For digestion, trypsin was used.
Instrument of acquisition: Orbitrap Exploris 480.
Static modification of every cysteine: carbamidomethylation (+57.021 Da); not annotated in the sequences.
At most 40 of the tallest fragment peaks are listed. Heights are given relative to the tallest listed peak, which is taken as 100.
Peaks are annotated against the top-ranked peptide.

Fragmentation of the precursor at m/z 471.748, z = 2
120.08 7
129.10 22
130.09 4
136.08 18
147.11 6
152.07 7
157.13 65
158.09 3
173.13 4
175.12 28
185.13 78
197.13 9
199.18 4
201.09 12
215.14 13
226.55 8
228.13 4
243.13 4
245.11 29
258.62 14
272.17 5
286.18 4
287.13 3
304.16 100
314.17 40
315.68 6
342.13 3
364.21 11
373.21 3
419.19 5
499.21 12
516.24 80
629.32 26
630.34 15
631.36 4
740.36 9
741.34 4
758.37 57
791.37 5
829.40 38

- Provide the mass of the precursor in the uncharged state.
  941.481 Da, from (m/z − 1.00728) × 2.

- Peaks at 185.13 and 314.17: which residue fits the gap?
  The gap equals 129.04 and corresponds to glutamate (E), which has a residue mass of 129.04.

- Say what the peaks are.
  157.13	a2
158.09	y1-NH3
175.12	y1
185.13	b2
201.09	int. AE
215.14	int. EI-CO
243.13	int. EI
258.62	y4++
287.13	y2-NH3
304.16	y2
314.17	b3
342.13	int. PDE
419.19	y3
499.21	y4-NH3
516.24	y4
629.32	y5
740.36	y6-H2O
741.34	y6-NH3
758.37	y6
829.40	y7

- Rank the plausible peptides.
  LAEIPDER, 99%

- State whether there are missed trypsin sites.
  Count: 0.

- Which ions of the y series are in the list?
  y1, y2, y3, y4, y5, y6 and y7.